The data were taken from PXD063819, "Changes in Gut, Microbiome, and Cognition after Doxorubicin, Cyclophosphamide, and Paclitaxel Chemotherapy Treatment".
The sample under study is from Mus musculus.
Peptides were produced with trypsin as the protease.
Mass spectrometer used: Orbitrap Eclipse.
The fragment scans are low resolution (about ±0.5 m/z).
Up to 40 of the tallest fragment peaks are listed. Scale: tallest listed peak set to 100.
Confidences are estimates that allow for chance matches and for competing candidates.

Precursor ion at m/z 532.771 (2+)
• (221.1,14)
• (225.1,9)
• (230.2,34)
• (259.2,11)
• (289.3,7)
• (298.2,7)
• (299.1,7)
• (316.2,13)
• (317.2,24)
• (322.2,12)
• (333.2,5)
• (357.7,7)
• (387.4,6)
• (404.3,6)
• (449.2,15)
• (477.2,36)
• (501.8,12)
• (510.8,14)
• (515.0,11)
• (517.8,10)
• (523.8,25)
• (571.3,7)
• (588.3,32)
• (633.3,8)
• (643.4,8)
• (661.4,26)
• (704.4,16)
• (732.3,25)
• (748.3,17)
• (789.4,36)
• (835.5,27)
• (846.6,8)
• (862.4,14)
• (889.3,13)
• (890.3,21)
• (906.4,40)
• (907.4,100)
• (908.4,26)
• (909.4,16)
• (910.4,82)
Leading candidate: [TMT6plex]-SC[Carbamidomethyl]PSAGTR
Posterior probability: 99%
Mods: a TMT 6/10/11-plex tag on the N-terminus and carbamidomethylation on C2
Explained intensity: 44%
Bonds covered: 6 of 7
Taxon: Mus musculus
Precursor neutral mass: 1063.527 Da
Peak assignments: y2-NH3 = 259.2, a1 = 289.3, y3-NH3 = 316.2, b1 = 317.2, y3 = 333.2, y4 = 404.3, a2 = 449.2, b2 = 477.2, precursor-H2O^2 = 523.8, y6-NH3 = 571.3, y6 = 588.3, a4 = 633.3, b4-H2O = 643.4, b4 = 661.4, a5 = 704.4, b5 = 732.3, y7 = 748.3, b6 = 789.4, a7 = 862.4, b7 = 890.3